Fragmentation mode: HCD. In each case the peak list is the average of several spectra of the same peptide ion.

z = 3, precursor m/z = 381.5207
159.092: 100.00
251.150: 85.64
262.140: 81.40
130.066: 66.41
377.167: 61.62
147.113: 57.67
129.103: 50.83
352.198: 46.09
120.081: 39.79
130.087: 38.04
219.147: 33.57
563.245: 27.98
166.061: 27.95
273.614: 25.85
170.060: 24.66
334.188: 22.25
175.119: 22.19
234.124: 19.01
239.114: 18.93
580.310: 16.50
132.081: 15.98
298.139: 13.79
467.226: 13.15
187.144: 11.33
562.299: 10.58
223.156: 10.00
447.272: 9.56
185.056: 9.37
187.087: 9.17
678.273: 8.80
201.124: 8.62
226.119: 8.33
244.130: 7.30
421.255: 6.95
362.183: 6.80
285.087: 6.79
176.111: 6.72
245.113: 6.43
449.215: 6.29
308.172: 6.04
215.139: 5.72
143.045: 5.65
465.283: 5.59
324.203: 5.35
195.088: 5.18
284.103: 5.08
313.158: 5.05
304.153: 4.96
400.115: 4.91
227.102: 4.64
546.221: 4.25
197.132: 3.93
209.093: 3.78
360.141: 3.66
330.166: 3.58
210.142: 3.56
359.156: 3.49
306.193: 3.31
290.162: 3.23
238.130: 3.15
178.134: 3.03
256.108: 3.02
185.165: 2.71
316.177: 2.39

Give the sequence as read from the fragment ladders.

The precursor at m/z 381.5207, charge 3+, has a neutral mass of 1141.540 Da.

Series: y; read from: C-terminus; start: water plus a proton (19.018):
y1 147.113: +128.095 = K
y2 262.140: +115.027 = D
y3 377.167: +115.027 = D
y4 563.245: +186.078 = W
y5 678.273: +115.028 = D
The whole peptide (MH+) lies 464.27 above the last y ion, matching a stretch of undetermined residues

Starting from a proton (1.007), the b series reads from the N-terminus:
b2 251.150: +250.143 = a gap that could be H + L/I
b3 352.198: +101.048 = T
b4 465.283: +113.085 = L/I
b5 580.310: +115.027 = D

Partial sequence: <250.143>TLDWDDK. L stands for leucine or isoleucine, which have the same mass.

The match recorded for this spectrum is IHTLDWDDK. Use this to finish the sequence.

250.143 = IH (calculated 250.143)
Its calculated mass is 1141.540 Da, and the precursor gives 1141.540.

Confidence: 0.99
Fragment ions: 147.113 -> y1 | 262.140 -> y2 | 377.167 -> y3 | 563.245 -> y4 | 678.273 -> y5 | 298.139 -> y7(3+) | 251.150 -> b2 | 352.198 -> b3 | 465.283 -> b4 | 580.310 -> b5 | 129.103 -> y1-18 | 130.087 -> y1-17 | 244.130 -> y2-18 | 245.113 -> y2-17 | 359.156 -> y3-18 | 360.141 -> y3-17 | 546.221 -> y4-17 | 273.614 -> y4-17(2+) | 334.188 -> b3-18 | 447.272 -> b4-18 | 562.299 -> b5-18 | 223.156 -> a2 | 324.203 -> a3 | 187.144 -> internal TL-28 | 197.132 -> internal TL-18 | 215.139 -> internal TL | 239.114 -> internal HT | 330.166 -> internal TLD | 467.226 -> internal HTLD | 159.092 -> imm W